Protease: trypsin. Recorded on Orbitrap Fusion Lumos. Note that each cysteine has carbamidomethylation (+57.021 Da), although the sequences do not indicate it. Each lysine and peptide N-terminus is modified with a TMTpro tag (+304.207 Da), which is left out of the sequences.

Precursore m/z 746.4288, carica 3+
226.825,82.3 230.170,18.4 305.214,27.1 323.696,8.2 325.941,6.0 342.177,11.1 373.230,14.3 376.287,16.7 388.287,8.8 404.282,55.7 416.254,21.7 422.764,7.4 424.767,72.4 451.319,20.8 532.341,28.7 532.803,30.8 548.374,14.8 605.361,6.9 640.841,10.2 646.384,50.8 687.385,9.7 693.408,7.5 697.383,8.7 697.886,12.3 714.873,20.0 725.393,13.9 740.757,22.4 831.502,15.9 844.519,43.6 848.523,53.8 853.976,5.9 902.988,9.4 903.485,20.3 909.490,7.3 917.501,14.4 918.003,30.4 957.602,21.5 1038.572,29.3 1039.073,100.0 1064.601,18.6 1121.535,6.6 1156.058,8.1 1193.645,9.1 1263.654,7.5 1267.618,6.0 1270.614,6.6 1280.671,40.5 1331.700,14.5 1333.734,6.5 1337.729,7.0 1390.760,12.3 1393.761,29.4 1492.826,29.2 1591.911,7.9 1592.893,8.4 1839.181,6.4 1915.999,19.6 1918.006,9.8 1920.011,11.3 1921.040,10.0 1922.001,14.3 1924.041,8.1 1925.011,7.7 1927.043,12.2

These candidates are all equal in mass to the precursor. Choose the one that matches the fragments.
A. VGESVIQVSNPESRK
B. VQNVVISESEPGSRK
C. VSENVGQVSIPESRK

B - VQNVVISESEPGSRK. Ion types: b and y; matched: 3 for A, 17 for B and 3 for C.

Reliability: 99%
Peak identities: 305.21 -> intact tag | 342.18 -> internal QNV | 376.29 -> a1 | 404.28 -> b1 | 416.25 -> y5-NH3(2+) | 424.77 -> y5(2+) | 451.32 -> y1 | 532.34 -> b2 | 532.80 -> y7(2+) | 640.84 -> y9(2+) | 646.38 -> b3 | 697.38 -> y10(2+) | 697.89 -> y10(2+) isotope | 740.76 -> p-NH3(3+) | 831.50 -> y5-NH3 | 844.52 -> b5 | 848.52 -> y5 | 917.50 -> y14(2+) | 918.00 -> y14(2+) isotope | 957.60 -> b6 | 1064.60 -> y7 | 1193.65 -> y8 | 1263.65 -> y9-NH3 | 1280.67 -> y9 | 1393.76 -> y10 | 1492.83 -> y11